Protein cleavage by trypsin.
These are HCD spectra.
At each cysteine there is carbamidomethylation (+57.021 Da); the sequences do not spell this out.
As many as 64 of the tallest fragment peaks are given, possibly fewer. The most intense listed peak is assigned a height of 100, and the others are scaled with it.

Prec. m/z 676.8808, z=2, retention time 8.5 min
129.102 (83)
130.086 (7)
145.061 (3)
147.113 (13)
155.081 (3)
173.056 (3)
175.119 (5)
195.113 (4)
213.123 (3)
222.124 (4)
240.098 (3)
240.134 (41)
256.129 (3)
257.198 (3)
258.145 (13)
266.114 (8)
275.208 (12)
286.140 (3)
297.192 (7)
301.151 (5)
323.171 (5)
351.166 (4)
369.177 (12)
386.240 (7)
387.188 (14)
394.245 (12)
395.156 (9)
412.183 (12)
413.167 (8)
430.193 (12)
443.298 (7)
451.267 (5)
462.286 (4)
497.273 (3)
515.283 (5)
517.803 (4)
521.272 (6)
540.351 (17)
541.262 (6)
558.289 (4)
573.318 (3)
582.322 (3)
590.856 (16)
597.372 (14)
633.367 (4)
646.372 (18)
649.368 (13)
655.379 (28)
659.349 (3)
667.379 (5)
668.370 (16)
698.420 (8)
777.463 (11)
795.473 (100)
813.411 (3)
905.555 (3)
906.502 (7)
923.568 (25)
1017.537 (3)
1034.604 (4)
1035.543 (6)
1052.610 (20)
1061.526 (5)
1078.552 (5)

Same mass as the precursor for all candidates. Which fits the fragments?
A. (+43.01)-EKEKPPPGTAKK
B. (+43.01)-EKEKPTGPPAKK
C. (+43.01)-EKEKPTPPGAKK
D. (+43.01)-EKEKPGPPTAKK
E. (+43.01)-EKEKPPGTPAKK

Pick B, (+43.01)-EKEKPTGPPAKK.

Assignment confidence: 0.99
Fragment matches:
mz,ion
147.113,y1
275.208,y2
443.298,y4
540.351,y5
597.372,y6
698.420,y7
795.473,y8
923.568,y9
462.286,y9^2
1052.610,y10
590.856,y11^2
173.056,b1
301.151,b2
430.193,b3
558.289,b4
813.411,b7
1078.552,b10
129.102,y1-18
130.086,y1-17
257.198,y2-18
777.463,y8-18
905.555,y9-18
1034.604,y10-18
517.803,y10-18^2
412.183,b3-18
413.167,b3-17
541.262,b4-17
1061.526,b10-17
145.061,a1
668.370,precursor-17^2
155.081,internal GP
195.113,internal PP
240.134,internal KE-18
256.129,internal PTG
258.145,internal KE
297.192,internal PAK
323.171,internal GPPA
386.240,internal KEK
394.245,internal PPAK
521.272,internal PTGPPA